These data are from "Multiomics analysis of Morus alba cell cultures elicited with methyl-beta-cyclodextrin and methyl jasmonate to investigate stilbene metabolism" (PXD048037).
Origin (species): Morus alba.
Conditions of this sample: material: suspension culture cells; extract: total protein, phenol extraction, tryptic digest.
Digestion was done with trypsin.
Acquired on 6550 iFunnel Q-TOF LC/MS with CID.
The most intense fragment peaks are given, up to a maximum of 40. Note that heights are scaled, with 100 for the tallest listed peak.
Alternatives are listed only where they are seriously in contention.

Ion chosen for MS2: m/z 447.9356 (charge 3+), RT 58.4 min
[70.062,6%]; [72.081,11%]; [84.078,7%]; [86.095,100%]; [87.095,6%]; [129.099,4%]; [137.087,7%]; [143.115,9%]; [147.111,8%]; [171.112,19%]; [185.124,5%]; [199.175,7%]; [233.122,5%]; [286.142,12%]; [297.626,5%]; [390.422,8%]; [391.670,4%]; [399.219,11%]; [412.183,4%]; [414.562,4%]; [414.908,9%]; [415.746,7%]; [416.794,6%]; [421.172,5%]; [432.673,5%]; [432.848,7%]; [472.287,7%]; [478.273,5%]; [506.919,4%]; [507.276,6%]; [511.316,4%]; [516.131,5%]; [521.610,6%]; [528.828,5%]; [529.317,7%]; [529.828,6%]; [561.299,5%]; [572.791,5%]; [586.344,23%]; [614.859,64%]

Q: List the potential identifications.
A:
  LGDILLRPSMVK (confidence 99%)

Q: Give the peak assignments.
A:
- 70.062: Imm-P
- 72.081: Imm-V
- 86.095: Imm-L/I
- 129.099: y1-H2O
- 143.115: a2
- 147.111: y1
- 171.112: b2
- 286.142: b3
- 399.219: b4
- 415.746: y7^2+
- 472.287: y8^2+
- 528.828: y9^2+
- 561.299: y5
- 586.344: y10^2+
- 614.859: y11^2+

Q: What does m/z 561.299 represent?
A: The ion y5 gives the peak at m/z 561.299; it corresponds to the last 5 residues (PSMVK), charge 1+.